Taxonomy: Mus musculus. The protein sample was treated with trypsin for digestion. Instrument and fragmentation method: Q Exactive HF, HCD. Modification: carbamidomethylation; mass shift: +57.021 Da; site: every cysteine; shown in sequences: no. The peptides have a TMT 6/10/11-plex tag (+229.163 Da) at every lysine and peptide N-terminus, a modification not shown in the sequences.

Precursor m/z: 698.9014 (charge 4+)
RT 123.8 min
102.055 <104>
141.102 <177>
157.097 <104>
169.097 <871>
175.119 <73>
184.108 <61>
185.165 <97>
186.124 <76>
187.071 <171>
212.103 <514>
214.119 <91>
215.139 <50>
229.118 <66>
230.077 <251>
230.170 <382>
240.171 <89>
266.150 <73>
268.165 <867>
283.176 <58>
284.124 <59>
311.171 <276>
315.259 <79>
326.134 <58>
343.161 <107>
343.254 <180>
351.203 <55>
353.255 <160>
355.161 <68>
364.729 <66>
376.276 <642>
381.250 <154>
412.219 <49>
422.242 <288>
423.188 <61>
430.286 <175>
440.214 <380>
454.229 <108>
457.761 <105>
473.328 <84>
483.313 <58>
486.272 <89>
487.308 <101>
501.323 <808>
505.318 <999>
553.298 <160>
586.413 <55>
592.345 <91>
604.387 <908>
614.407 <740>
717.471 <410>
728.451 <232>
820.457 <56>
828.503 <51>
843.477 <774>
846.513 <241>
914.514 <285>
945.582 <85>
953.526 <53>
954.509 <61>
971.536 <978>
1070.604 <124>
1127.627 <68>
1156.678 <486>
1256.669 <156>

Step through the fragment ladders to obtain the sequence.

The neutral mass is 2791.576 Da for the 4+ precursor at m/z 698.9014.

y series, read from the C-terminus, beginning at water plus a proton (19.018):
y1 376.276: +357.258 = K(+229.16)
y2 505.318: +129.042 = E
y3 604.387: +99.069 = V
y4 717.471: +113.084 = L/I
y5 846.513: +129.042 = E
y6 945.582: +99.069 = V
y8 1156.678: +211.096 = a gap that fits N + P (order open)
Difference between MH+ and the last y ion: 1635.91 = a gap (residues unknown)

From the N-terminus, the b series, with one proton (1.007) as its origin:
b1 343.254: +342.247 = L/I with the terminal +229.16
b2 430.286: +87.032 = S
b3 501.323: +71.037 = A
b4 614.407: +113.084 = L/I
b5 728.451: +114.044 = N
b6 843.477: +115.026 = D
b7 914.514: +71.037 = A
b8 971.536: +57.022 = G
b9 1070.604: +99.068 = V
b10 1127.627: +57.023 = G
b11 1256.669: +129.042 = E

Across the two ladders, b 1256.669 to the complement of y 1156.678: 380.24 = a gap (residues unknown)

These steps get as far as LSALNDAGVGE<gap 380.24><gap 211.096>VELVEK, leaving the gaps open. L is written for L/I.

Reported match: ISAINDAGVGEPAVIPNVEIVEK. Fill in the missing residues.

PAVI weighs 380.242, for the gap of 380.24.
PN weighs 211.096, for the gap of 211.096.
Peptide mass: 2791.574 Da (calculated).

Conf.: 0.99
Ions assigned: y1 376.276 | y2 505.318 | y3 604.387 | y4 717.471 | y5 846.513 | y6 945.582 | y8 1156.678 | b1 343.254 | b2 430.286 | b3 501.323 | b4 614.407 | b5 728.451 | b6 843.477 | b7 914.514 | b8 971.536 | b9 1070.604 | b10 1127.627 | b11 1256.669 | y2-H2O 487.308 | y5-H2O 828.503 | b3-H2O 483.313 | b8-H2O 953.526 | b8-NH3 954.509 | a1 315.259 | a3 473.328 | a4 586.413 | int. PA-CO 141.102 | int. GV 157.097 | int. PA 169.097 | int. PN-CO 184.108 | int. NV-CO 186.124 | int. DA 187.071 | int. PN 212.103 | int. NV 214.119 | int. VE 229.118 | int. ND 230.077 | int. PAV 268.165 | int. GEP 284.124 | int. PNV 311.171 | int. IND 343.161 | int. GEPA 355.161 | int. PAVI 381.250 | int. PNVE 440.214 | int. PNVEI 553.298 | int. PAVIPN 592.345 | imm(E) 102.055 | cleaved tag 230.170